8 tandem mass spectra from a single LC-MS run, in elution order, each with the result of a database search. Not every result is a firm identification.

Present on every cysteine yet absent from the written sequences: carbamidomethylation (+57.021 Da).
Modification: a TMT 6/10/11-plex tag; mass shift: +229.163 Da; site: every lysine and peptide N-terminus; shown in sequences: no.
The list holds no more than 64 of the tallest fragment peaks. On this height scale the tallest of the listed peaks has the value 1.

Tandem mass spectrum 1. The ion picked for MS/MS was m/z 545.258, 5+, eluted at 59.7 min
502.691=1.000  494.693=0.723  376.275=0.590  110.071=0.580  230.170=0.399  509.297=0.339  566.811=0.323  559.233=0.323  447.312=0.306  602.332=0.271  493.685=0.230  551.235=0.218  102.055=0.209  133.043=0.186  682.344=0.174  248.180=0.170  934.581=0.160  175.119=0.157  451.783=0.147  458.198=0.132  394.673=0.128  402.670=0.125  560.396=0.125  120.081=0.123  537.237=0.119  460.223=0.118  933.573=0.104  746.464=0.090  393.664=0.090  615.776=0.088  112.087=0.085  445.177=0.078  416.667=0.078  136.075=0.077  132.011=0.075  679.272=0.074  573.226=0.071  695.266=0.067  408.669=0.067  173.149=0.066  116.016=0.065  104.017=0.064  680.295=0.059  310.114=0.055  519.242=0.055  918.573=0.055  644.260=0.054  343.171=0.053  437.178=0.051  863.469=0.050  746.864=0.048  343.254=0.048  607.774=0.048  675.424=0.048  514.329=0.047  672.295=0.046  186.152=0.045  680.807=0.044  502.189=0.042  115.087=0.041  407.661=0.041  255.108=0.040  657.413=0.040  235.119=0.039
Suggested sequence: ECCH[Oxidation]GDLLECADDRADLAK
Probability correct: 70%
Ion assignments: immonium E 102.055 | immonium H 110.071 | immonium R-NH3 112.087 | immonium C(cam) 133.043 | intact tag 230.170 | int(DRA) 343.171 | y1 376.275 | b4-H2O²⁺ 407.661 | b4²⁺ 416.667 | b5²⁺ 445.177 | y2 447.312 | y6²⁺ 451.783 | int(ADDR) 458.198 | b6-H2O²⁺ 493.685 | b6²⁺ 502.691 | y7²⁺ 509.297 | b2 519.242 | b7²⁺ 559.233 | y3 560.396 | y8²⁺ 566.811 | y9²⁺ 602.332 | b8²⁺ 615.776 | y4-H2O 657.413 | y4 675.424 | b3 679.272 | b9²⁺ 680.295 | y10²⁺ 682.344 | y5 746.464 | y11²⁺ 746.864

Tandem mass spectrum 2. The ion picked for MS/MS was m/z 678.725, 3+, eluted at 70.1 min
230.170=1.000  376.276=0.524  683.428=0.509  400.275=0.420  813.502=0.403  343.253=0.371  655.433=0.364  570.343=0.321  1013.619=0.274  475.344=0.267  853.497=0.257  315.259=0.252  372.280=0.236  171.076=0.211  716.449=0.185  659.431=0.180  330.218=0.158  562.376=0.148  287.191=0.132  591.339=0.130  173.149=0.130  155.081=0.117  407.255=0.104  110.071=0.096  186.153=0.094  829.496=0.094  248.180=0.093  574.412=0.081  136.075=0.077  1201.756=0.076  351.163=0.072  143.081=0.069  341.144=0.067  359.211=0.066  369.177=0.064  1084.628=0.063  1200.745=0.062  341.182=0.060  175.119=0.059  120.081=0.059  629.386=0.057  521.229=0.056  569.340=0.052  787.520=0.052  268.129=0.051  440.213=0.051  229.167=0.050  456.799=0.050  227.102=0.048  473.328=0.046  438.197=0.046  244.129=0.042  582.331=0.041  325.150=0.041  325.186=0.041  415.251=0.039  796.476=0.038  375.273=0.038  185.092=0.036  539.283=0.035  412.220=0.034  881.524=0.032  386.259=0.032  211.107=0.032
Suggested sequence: GIP[Oxidation]GLP[Oxidation]GPP[Oxidation]GTPGPSVK
Probability correct: 65%
Ion assignments: int(P[Oxidation]G-CO) 143.081 | int(GP) 155.081 | int(P[Oxidation]G) 171.076 | int(PS) 185.092 | int(PP[Oxidation]) 211.107 | intact tag 230.170 | int(P[Oxidation]GP) 268.129 | b1 287.191 | int(GPP[Oxidation]G) 325.150 | y4²⁺ 330.218 | int(GLP[Oxidation]G) 341.182 | int(PP[Oxidation]GT) 369.177 | a2 372.280 | y1 376.276 | b2 400.275 | y6²⁺ 407.255 | int(P[Oxidation]GPP[Oxidation]G) 438.197 | y2 475.344 | y3 562.376 | b4 570.343 | y10-H2O²⁺ 582.331 | y10²⁺ 591.339 | a5 655.433 | y4 659.431 | b5 683.428 | y5 716.449 | b6 796.476 | y6 813.502 | b7 853.497 | y9 1084.628

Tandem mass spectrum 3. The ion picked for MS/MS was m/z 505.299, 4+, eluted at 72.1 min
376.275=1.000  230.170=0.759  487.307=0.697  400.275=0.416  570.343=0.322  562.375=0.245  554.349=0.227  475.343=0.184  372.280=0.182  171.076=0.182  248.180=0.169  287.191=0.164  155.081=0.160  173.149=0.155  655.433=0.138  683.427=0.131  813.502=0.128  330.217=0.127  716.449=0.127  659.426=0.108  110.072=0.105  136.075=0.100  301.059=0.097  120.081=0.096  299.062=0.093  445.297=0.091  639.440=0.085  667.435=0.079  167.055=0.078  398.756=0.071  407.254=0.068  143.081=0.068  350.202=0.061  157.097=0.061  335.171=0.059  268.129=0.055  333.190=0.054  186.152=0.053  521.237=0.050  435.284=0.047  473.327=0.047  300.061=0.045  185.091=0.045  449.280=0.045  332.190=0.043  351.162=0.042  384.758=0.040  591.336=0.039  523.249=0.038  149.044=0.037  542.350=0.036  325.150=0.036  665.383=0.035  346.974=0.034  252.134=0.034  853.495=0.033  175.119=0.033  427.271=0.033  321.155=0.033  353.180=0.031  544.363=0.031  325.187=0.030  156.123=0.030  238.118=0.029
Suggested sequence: GIP[Oxidation]GLP[Oxidation]GPPGTPGPSVK
Probability correct: 55%
Close rivals: GIP[Oxidation]GLPGPP[Oxidation]GTPGPSVK (10%)
The peaks do not settle the modification site.
Ion assignments (first sequence): int(P[Oxidation]G-CO) 143.081 | int(GP) 155.081 | int(PS-CO) 157.097 | int(P[Oxidation]G) 171.076 | int(PS) 185.091 | intact tag 230.170 | int(GPP) 252.134 | int(P[Oxidation]GP) 268.129 | b1 287.191 | y4²⁺ 330.217 | int(PPGT) 353.180 | a2 372.280 | y1 376.275 | b2 400.275 | y6²⁺ 407.254 | y2 475.343 | int(P[Oxidation]GPPGT) 523.249 | a4 542.350 | y3-H2O 544.363 | y3 562.375 | b4 570.343 | a5 655.433 | y4 659.426 | b5 683.427 | y5 716.449 | y6 813.502 | b7 853.495

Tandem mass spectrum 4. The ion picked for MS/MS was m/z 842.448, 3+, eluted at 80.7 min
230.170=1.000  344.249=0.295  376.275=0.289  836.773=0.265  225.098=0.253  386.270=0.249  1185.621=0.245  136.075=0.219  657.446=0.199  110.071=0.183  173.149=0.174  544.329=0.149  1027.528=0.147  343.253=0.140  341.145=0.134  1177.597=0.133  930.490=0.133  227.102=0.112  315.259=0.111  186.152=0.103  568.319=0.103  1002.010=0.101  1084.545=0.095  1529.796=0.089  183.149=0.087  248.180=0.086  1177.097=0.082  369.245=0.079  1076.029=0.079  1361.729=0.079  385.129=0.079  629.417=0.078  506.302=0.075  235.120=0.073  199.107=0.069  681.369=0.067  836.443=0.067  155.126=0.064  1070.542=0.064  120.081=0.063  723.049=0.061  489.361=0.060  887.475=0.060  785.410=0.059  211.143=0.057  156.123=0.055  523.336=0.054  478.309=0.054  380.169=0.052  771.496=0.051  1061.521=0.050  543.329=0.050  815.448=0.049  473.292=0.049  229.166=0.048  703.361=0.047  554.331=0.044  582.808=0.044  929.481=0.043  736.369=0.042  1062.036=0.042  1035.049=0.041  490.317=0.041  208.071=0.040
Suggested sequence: RHPYFYAPELLYYANK plus a sodium ion in place of a proton (+21.982 Da), site not determined
Probability correct: 40%
Ion assignments: immonium H 110.071 | immonium F 120.081 | immonium Y 136.075 | intact tag 230.170 | y1 376.275 | b1 386.270 | y2-NH3 473.292 | y2 490.317 | b2-NH3 506.302 | b2 523.336 | y3-NH3 544.329 | b7²⁺ 582.808 | y9²⁺ 681.369 | prec-H2O³⁺ 836.443 | prec-NH3³⁺ 836.773 | y5 887.475 | y14²⁺ 1002.010 | y15-H2O²⁺ 1061.521 | y15-NH3²⁺ 1062.036 | y15²⁺ 1070.542 | y9 1361.729

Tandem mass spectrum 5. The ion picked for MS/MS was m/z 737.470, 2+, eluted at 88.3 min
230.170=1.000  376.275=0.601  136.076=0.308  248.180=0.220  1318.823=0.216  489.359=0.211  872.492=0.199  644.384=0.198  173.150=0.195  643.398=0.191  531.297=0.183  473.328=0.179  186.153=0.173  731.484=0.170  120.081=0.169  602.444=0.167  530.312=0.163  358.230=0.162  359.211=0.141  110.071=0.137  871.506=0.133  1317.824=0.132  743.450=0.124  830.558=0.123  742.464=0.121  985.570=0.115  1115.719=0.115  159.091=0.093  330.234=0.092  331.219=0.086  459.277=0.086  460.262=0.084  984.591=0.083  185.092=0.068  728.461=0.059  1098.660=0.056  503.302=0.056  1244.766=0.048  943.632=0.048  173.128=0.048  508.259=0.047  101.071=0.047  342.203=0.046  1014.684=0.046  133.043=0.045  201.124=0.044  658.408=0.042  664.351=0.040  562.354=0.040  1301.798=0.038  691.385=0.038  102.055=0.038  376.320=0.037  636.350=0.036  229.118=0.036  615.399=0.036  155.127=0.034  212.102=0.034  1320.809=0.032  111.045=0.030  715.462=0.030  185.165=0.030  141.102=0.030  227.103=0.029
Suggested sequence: Q[Deamidated]TALVELLK
Probability correct: 95%
Chemical formula: C62[13C]8H122N12[15N]2O19
Explained intensity: 50%
Ion assignments: immonium E 102.055 | intact tag 230.170 | a1 331.219 | int(LVE) 342.203 | b1 359.211 | y1 376.275 | b2 460.262 | y2 489.359 | a3 503.302 | b3 531.297 | y3 602.444 | b4 644.384 | prec-H2O²⁺ 728.461 | y4 731.484 | b5 743.450 | y5 830.558 | b6 872.492 | y6 943.632 | b7 985.570 | y7 1014.684 | b8 1098.660 | y8 1115.719

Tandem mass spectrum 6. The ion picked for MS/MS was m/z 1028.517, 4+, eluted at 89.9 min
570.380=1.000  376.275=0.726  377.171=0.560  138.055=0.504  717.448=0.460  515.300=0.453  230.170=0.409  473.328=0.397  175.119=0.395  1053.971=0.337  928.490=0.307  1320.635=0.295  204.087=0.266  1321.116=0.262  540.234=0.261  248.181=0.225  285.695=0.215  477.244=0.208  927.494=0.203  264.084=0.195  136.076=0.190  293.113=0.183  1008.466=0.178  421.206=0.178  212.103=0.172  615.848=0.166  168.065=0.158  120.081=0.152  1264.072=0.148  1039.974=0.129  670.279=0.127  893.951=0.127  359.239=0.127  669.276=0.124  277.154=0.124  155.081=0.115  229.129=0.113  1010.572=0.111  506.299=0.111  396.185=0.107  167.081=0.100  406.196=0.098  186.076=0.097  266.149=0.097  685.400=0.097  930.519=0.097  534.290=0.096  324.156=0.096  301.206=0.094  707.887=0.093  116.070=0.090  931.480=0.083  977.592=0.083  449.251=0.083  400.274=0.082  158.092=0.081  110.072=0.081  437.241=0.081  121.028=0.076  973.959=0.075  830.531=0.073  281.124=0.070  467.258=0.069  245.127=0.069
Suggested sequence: AVDPTCKPSPCDCCPPPELPGGPSVFIFPPK
Probability correct: 90%
Chemical formula: C176[13C]12H291N40[15N]3O51S4
Explained intensity: 46%
Ion assignments: immonium F 120.081 | int(PGG) 212.103 | intact tag 230.170 | y3²⁺ 285.695 | b1 301.206 | int(PPE) 324.156 | y1 376.275 | int(PGGPS) 396.185 | b2 400.274 | int(PPPE) 421.206 | int(PPEL) 437.241 | y2 473.328 | b3 515.300 | int(PPPEL) 534.290 | y3 570.380 | b7²⁺ 615.848 | b9²⁺ 707.887 | y4 717.448 | y5 830.531 | b12²⁺ 893.951 | b13²⁺ 973.959 | y6 977.592 | b14²⁺ 1053.971 | b18²⁺ 1264.072

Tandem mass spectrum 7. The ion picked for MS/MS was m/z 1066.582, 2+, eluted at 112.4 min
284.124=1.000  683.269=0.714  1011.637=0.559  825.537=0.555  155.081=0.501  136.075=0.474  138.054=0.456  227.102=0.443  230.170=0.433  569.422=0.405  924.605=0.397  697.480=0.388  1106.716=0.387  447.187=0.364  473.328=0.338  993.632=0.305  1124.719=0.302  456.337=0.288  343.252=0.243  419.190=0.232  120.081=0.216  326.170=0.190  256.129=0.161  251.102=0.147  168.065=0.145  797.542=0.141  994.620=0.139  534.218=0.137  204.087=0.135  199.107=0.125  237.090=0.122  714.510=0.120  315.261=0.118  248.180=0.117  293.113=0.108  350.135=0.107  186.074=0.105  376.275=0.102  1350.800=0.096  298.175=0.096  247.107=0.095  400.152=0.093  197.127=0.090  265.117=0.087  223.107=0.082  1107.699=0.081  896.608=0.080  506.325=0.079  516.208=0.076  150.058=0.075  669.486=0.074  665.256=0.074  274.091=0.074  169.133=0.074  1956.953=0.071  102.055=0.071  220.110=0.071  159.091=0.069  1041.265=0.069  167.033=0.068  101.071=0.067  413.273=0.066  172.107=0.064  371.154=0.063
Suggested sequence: LLLQQVSLPEVPGEYSM
Probability correct: 99%
Chemical formula: C94[13C]4H159N20[15N]O29S
Explained intensity: 77%
Ion assignments: immonium Q 101.071 | immonium E 102.055 | immonium Y 136.075 | y1 150.058 | int(PG) 155.081 | int(VP-CO) 169.133 | int(VP) 197.127 | int(PE-CO) 199.107 | int(YS-CO) 223.107 | int(PE) 227.102 | intact tag 230.170 | y2 237.090 | int(YS) 251.102 | int(EY-CO) 265.117 | int(PGE) 284.124 | int(EY) 293.113 | int(SLP) 298.175 | a1 315.261 | int(PEV) 326.170 | b1 343.252 | int(GEY) 350.135 | y3 400.152 | int(PGEY) 447.187 | b2 456.337 | int(PGEYS) 534.218 | b3 569.422 | y6-H2O 665.256 | a4 669.486 | y6 683.269 | b4 697.480 | a5 797.542 | b5 825.537 | a6 896.608 | b6 924.605 | b7-H2O 993.632 | b7-NH3 994.620 | b7 1011.637 | b8-H2O 1106.716 | b8-NH3 1107.699 | b8 1124.719

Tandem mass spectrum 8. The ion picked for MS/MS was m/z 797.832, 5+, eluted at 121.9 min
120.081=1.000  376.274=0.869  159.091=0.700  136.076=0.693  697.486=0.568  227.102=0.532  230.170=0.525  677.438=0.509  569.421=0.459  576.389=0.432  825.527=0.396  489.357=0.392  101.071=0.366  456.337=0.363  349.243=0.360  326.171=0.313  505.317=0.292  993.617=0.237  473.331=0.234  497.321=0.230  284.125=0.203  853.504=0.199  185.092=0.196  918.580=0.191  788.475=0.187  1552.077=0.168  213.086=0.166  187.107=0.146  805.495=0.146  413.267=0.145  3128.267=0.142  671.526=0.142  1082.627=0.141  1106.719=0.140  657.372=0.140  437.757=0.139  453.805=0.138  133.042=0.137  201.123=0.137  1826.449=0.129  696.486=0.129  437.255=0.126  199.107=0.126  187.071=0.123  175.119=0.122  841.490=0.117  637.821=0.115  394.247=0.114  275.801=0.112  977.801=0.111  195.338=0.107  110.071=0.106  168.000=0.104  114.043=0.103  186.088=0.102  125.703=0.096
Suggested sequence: LLLQQVSLPEVPGEYSMSVTGEGCVYLQTSLK via the M+1 peak
Probability correct: 90%
Chemical formula: C172[13C]8H293N39[15N]2O55S2
Explained intensity: 47%
Ion assignments: immonium Q 101.071 | immonium C(cam) 133.042 | immonium Y 136.076 | intact tag 230.170 | int(PGE) 284.125 | int(PEV) 326.171 | y1 376.274 | y5-H2O²⁺ 394.247 | b2 456.337 | y2 489.357 | b3 569.421 | y3 576.389 | y4 677.438 | b4 697.486 | y5-NH3 788.475 | y5 805.495 | y6 918.580 | b7-H2O 993.617 | b8-H2O 1106.719

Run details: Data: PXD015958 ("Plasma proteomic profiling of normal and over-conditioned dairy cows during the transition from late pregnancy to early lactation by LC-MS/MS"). Source organism: Bos taurus. Recorded for this sample: strain: Holstein; material: blood plasma. The proteins had been digested by trypsin. Instrument: Q Exactive Plus.